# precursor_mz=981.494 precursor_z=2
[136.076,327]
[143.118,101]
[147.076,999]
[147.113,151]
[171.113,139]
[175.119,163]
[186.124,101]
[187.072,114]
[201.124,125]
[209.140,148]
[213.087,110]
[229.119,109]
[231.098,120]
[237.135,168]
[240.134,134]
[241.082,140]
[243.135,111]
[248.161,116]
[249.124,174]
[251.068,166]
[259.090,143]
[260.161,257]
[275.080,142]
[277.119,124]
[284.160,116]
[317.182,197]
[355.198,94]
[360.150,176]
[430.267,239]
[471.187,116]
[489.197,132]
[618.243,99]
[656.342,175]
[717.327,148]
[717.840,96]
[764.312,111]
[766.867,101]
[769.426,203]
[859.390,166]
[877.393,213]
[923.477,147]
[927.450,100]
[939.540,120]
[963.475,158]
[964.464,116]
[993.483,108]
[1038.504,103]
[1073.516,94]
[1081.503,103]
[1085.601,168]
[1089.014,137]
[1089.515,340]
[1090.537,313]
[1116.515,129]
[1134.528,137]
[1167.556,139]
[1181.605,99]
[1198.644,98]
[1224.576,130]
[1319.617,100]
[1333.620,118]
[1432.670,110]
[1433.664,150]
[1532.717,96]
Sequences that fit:
  EFTEEQLKEGQNVIGLQ	99%
Modified residues: none
Bond coverage: 10 of 16
Order not fixed by the main ion series: E1-F2, T3-Q6, K8-E9, G10-Q11
Fragment annotation: 147.076 (y1), 243.135 (y2-NH3), 249.124 (a2), 260.161 (y2), 277.119 (b2), 317.182 (y3), 360.150 (b3-H2O), 430.267 (y4), 489.197 (b4-H2O), 618.243 (b5-H2O), 717.327 (b12++), 764.312 (b6), 766.867 (b13++), 859.390 (b7-H2O), 877.393 (b7), 1085.601 (y10), 1116.515 (b9-H2O), 1134.528 (b9), 1319.617 (b11), 1433.664 (b12), 1532.717 (b13)

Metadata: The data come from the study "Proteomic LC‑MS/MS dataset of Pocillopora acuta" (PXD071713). This sample is of Pocillopora acuta origin. Enzymatic digestion was performed using trypsin. The measurements used Q Exactive HF as the mass spectrometer and HCD for fragmentation.